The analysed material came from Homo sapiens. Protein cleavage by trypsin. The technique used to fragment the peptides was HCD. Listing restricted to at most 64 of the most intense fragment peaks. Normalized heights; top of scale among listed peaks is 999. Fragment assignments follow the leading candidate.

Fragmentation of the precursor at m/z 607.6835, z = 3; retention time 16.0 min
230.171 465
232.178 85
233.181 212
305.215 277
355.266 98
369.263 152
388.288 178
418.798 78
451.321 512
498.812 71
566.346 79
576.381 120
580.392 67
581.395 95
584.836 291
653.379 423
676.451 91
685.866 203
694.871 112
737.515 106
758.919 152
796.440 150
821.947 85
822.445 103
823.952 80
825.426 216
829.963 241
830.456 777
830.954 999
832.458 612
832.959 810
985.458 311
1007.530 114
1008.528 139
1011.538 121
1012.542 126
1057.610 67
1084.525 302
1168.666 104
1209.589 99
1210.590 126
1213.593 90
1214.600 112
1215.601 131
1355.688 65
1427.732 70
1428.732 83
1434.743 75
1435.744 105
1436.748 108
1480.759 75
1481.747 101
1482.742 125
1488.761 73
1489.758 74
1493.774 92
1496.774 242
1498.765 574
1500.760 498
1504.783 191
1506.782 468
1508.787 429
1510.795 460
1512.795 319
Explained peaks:
451.321	y1 +K[TMTpro]
566.346	y2 +D
653.379	y3 +S
825.426	y5 +GD
985.458	y6 +C[Carbamidomethyl]
1084.525	y7 +V
737.515	b1 +[TMTpro]-K[TMTpro]
369.263	b1^2+
418.798	b2^2+ +V
498.812	b3^2+ +C[Carbamidomethyl]
1168.666	b5 +GD
584.836	b5^2+
685.866	b7^2+ +SD
305.215	tag ion
Candidate peptides:
  [TMTpro]-K[TMTpro]VC[Carbamidomethyl]GDSDK[TMTpro] (99%)
Modifications: a TMTpro tag on the N-terminus, a TMTpro tag on K1, carbamidomethylation on C3 and a TMTpro tag on K8
Calculated mass: 1820.0284 Da
Mass error: +0.2 ppm
Intensity explained: 22%
Protein: T-complex protein 1 subunit zeta (CCT6A, P40227)
Protein positions: 280-287
Stretches of unproven order: G4-D5